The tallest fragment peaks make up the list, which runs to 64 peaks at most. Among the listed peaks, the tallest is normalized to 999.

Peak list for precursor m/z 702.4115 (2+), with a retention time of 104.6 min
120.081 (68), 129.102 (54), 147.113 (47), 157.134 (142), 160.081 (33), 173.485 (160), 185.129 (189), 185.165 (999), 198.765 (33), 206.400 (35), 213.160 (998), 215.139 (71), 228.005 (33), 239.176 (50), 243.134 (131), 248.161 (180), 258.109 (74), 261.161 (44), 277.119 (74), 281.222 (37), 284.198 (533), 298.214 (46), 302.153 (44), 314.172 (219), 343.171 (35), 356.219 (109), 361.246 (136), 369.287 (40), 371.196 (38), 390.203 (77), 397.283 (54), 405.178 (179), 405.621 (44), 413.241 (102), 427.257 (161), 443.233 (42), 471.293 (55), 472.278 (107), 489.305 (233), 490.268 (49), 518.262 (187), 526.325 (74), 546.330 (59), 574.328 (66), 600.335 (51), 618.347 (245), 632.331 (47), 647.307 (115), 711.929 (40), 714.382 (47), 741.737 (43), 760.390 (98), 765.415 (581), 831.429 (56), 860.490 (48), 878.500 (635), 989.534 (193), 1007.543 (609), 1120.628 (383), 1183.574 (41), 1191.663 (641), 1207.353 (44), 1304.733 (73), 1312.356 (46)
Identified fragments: 120.081 imm. F, 129.102 y1-H2O, 147.113 y1, 157.134 internal LA-CO, 185.129 internal LA, 185.165 a2, 213.160 b2, 215.139 internal IT, 243.134 internal LE, 248.161 y2, 258.109 internal EQ, 261.161 internal LF, 277.119 internal FE, 284.198 b3, 298.214 internal LAL, 314.172 internal ALE, 356.219 internal LEL, 361.246 y3, 369.287 a4, 371.196 internal EQI, 390.203 internal ELF, 397.283 b4, 405.178 internal FEQ, 427.257 internal LALE, 471.293 y4-H2O, 472.278 y4-NH3, 489.305 y4, 518.262 internal LFEQ, 526.325 b5, 600.335 y5-H2O, 618.347 y5, 765.415 y6, 860.490 y7-H2O, 878.500 y7, 989.534 y8-H2O, 1007.543 y8, 1120.628 y9, 1191.663 y10
Possible identities:
- VLALELFEQITK, probability 0.99
Modifications: none; Molecular formula: C66H110N14O19; Calculated mass: 1402.8072 Da; Precursor mass error: +0.9 ppm; Backbone bonds with an ion: 10 of 11; Species: Homo sapiens; Precursor neutral mass: 1402.808 Da

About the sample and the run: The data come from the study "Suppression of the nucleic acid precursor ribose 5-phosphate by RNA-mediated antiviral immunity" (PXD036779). Sample organism: Homo sapiens. Experimental condition: strain: HEK293 (PKR suppressed); material: cells; time: 48 h after transfection; extract: GFP-Trap pull-down, tryptic digest. Digested with trypsin. Acquired on Orbitrap Fusion.